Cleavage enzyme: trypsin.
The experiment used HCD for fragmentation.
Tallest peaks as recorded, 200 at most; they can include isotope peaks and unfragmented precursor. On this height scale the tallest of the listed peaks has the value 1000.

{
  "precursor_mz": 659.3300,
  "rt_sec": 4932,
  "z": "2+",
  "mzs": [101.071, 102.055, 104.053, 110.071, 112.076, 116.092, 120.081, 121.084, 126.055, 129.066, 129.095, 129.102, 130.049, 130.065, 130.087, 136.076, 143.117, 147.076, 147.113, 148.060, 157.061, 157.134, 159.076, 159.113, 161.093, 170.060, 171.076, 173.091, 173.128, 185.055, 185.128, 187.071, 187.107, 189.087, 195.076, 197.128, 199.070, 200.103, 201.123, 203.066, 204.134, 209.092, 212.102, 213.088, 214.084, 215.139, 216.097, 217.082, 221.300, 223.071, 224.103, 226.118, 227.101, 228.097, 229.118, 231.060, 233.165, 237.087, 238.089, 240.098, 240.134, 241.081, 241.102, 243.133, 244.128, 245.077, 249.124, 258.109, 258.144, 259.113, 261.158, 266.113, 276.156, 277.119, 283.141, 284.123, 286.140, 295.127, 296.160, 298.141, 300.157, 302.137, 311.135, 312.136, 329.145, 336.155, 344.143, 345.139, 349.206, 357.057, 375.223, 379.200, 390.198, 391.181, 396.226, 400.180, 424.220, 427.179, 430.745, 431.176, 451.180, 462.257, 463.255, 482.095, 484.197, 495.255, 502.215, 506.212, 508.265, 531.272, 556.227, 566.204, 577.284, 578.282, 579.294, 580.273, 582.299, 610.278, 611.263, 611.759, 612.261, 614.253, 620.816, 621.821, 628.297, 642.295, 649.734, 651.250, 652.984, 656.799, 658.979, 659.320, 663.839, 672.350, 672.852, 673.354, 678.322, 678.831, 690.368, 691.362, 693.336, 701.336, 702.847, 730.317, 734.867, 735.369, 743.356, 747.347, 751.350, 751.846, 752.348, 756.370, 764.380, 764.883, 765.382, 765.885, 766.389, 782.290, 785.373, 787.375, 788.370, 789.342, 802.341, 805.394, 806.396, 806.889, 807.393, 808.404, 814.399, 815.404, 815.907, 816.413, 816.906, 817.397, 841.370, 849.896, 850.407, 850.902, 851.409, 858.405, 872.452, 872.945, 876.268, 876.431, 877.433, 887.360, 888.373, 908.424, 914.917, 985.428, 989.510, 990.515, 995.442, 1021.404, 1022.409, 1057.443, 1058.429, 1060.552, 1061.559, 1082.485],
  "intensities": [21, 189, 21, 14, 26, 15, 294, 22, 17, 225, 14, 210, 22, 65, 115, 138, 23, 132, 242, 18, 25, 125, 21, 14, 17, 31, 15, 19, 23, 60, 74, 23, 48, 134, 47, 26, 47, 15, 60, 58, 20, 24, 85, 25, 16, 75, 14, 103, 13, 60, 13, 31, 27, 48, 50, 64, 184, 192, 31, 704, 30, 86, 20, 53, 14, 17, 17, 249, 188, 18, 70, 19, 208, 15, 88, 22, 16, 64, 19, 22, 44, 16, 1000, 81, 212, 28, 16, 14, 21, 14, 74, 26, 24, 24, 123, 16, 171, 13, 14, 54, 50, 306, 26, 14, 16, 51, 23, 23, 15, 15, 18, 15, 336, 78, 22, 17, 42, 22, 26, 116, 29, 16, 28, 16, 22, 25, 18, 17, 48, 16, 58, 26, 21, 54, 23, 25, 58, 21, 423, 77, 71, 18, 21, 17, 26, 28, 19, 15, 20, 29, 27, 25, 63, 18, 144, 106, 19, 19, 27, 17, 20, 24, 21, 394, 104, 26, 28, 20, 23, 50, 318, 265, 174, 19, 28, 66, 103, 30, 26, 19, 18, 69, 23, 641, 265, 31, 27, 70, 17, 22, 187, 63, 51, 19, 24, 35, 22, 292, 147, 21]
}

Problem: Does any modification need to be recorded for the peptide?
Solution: Yes, it is modified: deamidation on N8.

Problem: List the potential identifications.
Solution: {"EQALADLN[Deamidated]SVEK": "99%"}

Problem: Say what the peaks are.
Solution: 101.071 [Imm-Q] | 102.055 [a1] | 129.102 [y1-18] | 130.087 [y1-17] | 147.113 [y1] | 157.134 [int(AL-28)] | 159.076 [int(AD-28)] | 159.113 [int(SV-28)] | 185.055 [int(N[Deamidated]S-18)] | 185.128 [int(AL)] | 187.071 [int(AD)] | 187.107 [int(SV)] | 200.103 [int(QA)] | 201.123 [int(DL-28)] | 203.066 [int(N[Deamidated]S)] | 229.118 [int(DL)] | 240.098 [b2-18] | 241.081 [b2-17] | 241.102 [b2-18 isotope] | 258.109 [b2] | 258.144 [y2-18] | 259.113 [b2 isotope] | 276.156 [y2] | 284.123 [int(N[Deamidated]SV-18)] | 300.157 [int(LAD)] | 302.137 [int(N[Deamidated]SV)] | 311.135 [b3-18] | 312.136 [b3-18 isotope] | 329.145 [b3] | 344.143 [int(DLN[Deamidated])] | 375.223 [y3] | 424.220 [b4-18] | 431.176 [int(DLN[Deamidated]S)] | 462.257 [y4] | 495.255 [y9^2] | 577.284 [y5] | 578.282 [y5 isotope] | 610.278 [b6-18] | 611.263 [b6-17] | 628.297 [b6] | 672.350 [y6-18] | 673.354 [y6-18 isotope] | 690.368 [y6] | 787.375 [y7-18] | 788.370 [y7-17] | 805.394 [y7] | 806.396 [y7 isotope] | 807.393 [y7 2nd isotope] | 876.431 [y8] | 877.433 [y8 isotope] | 989.510 [y9] | 990.515 [y9 isotope] | 1060.552 [y10] | 1061.559 [y10 isotope]

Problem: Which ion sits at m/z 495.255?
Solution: m/z 495.255 is labelled y9^2, which refers to the last 9 residues (LADLNSVEK), charge 2+.

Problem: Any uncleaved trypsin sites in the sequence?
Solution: Zero.